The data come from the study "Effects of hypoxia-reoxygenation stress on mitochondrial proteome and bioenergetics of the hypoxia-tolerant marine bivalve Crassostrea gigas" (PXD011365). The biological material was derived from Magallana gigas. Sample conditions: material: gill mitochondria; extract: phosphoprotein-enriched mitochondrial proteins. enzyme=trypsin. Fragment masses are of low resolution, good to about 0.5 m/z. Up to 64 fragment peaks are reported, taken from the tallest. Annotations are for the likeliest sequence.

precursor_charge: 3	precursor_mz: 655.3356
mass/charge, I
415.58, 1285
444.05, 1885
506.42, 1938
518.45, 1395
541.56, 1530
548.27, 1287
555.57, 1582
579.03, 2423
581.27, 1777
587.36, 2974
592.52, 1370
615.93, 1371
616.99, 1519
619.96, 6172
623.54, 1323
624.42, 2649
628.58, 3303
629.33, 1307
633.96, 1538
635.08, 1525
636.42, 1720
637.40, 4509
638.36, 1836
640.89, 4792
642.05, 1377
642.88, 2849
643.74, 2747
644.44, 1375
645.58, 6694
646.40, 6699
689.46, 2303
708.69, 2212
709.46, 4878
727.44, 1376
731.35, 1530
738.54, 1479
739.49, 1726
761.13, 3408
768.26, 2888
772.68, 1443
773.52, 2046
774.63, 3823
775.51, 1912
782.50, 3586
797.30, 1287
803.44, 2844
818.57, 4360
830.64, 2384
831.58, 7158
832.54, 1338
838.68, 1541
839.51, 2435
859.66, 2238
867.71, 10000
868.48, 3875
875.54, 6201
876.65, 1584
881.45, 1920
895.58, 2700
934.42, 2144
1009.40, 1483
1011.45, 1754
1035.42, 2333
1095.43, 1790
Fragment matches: 587.36 -> y5; 803.44 -> y7; 934.42 -> y8; 761.13 -> y13²⁺; 818.57 -> y14²⁺; 444.05 -> b4; 581.27 -> b10²⁺; 689.46 -> b12²⁺; 782.50 -> b14²⁺; 895.58 -> b16²⁺
Proposed sequence: GRDDRTETVMSEVSLIR (confidence 99%)
Mods: none | Formula: C79H138N26O30S | Theoretical neutral mass: 1962.9793 Da | Error: +2.9 ppm | Explained intensity: 16% | Bonds covered: 7 of 16 | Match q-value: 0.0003 | Observed mass: 1962.985 Da | Residues the ladder does not order: G1-D3, R5-V9, S11-E12, V13-S14